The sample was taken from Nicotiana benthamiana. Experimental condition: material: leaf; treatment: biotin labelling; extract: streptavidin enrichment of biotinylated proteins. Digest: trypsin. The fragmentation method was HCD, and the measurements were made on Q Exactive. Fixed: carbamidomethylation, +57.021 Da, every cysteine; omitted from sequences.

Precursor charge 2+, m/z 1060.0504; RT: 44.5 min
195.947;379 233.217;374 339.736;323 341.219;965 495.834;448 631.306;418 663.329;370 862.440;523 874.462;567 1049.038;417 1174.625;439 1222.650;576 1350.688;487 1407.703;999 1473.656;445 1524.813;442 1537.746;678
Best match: ILNLEEGGAFNVSSAEDILK - very likely, 90%
Mods: none
Chemical formula: C93H151N23O33
Monoisotopic mass: 2118.0845 Da
Mass error: +0.8 ppm
Share of listed intensity explained: 40%
Bonds covered: 5 of 19
Observed mass: 2118.086 Da
Stretches of unproven order: I1-N3, L4-E6, G8-A9, F10-V12, S13-K20
Peak identities: 341.219 b3 | 862.440 y8 | 1222.650 y11 | 1350.688 y13 | 1407.703 y14